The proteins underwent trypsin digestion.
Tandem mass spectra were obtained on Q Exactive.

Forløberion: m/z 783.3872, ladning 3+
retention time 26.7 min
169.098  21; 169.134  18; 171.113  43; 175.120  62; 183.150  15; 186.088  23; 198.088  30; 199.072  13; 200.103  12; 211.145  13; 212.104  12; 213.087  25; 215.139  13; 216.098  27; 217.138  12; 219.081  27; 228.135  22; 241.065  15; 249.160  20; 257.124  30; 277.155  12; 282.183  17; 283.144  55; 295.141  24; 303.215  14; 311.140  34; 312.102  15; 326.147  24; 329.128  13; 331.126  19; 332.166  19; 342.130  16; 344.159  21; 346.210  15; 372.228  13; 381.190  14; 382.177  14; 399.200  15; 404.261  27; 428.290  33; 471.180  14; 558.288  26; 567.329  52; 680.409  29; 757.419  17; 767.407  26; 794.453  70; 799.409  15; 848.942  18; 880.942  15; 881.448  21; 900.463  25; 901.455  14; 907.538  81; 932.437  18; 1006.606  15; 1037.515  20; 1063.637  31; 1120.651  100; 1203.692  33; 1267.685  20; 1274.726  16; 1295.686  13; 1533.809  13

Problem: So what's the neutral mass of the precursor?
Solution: First m/z − 1.00728, then × 3: 2347.140 Da.

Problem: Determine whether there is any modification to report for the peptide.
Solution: The answer is yes: oxidation on M12.

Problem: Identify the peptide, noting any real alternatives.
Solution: GAQSMLYGSDAM[Oxidation]GGVINIYTKR
P(correct): 99%
Next best: none found

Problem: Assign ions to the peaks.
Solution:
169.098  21 unknown; 169.134  18 unknown; 171.113  43 unknown; 175.120  62 y(1); 183.150  15 unknown; 186.088  23 unknown; 198.088  30 unknown; 199.072  13 unknown; 200.103  12 unknown; 211.145  13 unknown; 212.104  12 unknown; 213.087  25 unknown; 215.139  13 unknown; 216.098  27 unknown; 217.138  12 unknown; 219.081  27 unknown; 228.135  22 unknown; 241.065  15 unknown; 249.160  20 unknown; 257.124  30 b(3); 277.155  12 unknown; 282.183  17 unknown; 283.144  55 unknown; 295.141  24 unknown; 303.215  14 y(2); 311.140  34 unknown; 312.102  15 unknown; 326.147  24 b(4)-H2O; 329.128  13 unknown; 331.126  19 int(GSDA); 332.166  19 int(SML); 342.130  16 unknown; 344.159  21 b(4); 346.210  15 unknown; 372.228  13 unknown; 381.190  14 unknown; 382.177  14 unknown; 399.200  15 unknown; 404.261  27 y(3); 428.290  33 unknown; 471.180  14 unknown; 558.288  26 unknown; 567.329  52 y(4); 680.409  29 y(5); 757.419  17 unknown; 767.407  26 y(15)-CH4SO^2; 794.453  70 y(6); 799.409  15 y(15)^2; 848.942  18 y(16)-CH4SO^2; 880.942  15 y(16)^2; 881.448  21 y(16)^2 M+1; 900.463  25 unknown; 901.455  14 unknown; 907.538  81 y(7); 932.437  18 unknown; 1006.606  15 y(8); 1037.515  20 y(19)-H2O^2; 1063.637  31 y(9); 1120.651  100 y(10); 1203.692  33 y(11)-CH4SO; 1267.685  20 y(11); 1274.726  16 y(12)-CH4SO; 1295.686  13 unknown; 1533.809  13 y(15)-CH4SO

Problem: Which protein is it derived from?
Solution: Putative Vitamin B12 transporter BtuB (NITMOv2_1830, A0A0K2GBC1), residues 147 to 168.

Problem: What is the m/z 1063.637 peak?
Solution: The peak at m/z 1063.637 belongs to y(9), i.e. the last 9 residues (GVINIYTKR), charge 1+.

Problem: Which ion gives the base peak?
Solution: The ion at m/z 1120.651 is y(10), corresponding to the last 10 residues (GGVINIYTKR), charge 1+.

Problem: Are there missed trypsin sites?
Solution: Yes; the enzyme missed 1, after K21.